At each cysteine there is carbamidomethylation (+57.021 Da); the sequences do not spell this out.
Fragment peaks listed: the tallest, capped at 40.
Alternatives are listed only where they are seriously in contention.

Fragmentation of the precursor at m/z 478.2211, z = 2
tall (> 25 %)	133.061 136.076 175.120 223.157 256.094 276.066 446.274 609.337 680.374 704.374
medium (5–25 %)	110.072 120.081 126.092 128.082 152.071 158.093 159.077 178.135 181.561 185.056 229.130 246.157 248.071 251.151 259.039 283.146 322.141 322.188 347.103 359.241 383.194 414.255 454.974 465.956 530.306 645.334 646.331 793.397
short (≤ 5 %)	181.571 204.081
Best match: DCAYSLAR (99%)
Mods: only the fixed ones | Molecular formula: C39H62N12O14S | Calculated mass: 954.4229 Da | Share of listed intensity explained: 49% | Source protein: tRNA (32-2'-O)-methyltransferase regulator TRM732 (TRM732, Q03496) | Protein's organism: Saccharomyces cerevisiae | Order taken from the database: D1-C2
Ions assigned:
- 136.076: imm. Y
- 158.093: y1-NH3+
- 175.120: y1+
- 229.130: y2-NH3+
- 246.157: y2+
- 248.071: a2+
- 276.066: b2+
- 322.141: int(AYS)
- 347.103: b3+
- 359.241: y3+
- 446.274: y4+
- 609.337: y5+
- 680.374: y6+

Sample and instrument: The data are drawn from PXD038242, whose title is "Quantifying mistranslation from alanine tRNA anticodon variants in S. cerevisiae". The biological source of the sample is Saccharomyces cerevisiae. Sample details: material: cells; medium: medium lacking leucine and uracil. Peptides were produced with trypsin as the protease. The instrument in this experiment was Orbitrap Eclipse; ions were fragmented by HCD.